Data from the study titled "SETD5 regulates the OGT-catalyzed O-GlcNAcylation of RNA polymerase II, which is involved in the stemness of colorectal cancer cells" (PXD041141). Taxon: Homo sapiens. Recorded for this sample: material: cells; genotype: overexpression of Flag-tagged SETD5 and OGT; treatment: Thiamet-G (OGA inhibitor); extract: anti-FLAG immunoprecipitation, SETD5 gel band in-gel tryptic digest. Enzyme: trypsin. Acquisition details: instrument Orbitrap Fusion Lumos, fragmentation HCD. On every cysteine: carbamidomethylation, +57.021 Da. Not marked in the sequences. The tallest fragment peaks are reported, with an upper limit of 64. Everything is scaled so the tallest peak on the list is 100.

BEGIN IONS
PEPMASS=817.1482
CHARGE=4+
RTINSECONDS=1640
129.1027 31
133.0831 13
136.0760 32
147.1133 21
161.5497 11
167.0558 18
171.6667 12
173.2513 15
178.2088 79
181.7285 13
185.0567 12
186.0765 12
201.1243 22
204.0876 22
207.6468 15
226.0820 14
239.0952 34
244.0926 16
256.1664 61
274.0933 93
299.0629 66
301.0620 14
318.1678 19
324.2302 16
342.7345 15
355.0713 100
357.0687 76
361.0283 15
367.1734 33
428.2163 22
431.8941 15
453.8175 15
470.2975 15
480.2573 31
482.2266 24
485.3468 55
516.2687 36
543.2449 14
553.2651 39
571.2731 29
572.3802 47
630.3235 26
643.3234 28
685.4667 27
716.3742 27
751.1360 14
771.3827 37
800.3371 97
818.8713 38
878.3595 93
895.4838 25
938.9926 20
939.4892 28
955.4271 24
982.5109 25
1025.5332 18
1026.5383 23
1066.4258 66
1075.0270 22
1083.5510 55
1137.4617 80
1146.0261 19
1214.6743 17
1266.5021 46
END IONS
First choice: TQHLYQSNENSSSSSICKDN(+0.98)ADLLSPLKK
Estimated confidence: moderate, 80%
Ions assigned:
y1-H2O: 129.1027
immonium Y: 136.0760
y1: 147.1133
b3: 367.1734
b4: 480.2573
y4: 485.3468
y5: 572.3802
b5: 643.3234
y6: 685.4667
b6: 771.3827
y16^2+: 895.4838
y17^2+: 938.9926
y17^2+ M+1: 939.4892
b8-NH3: 955.4271
y18^2+: 982.5109
y11: 1214.6743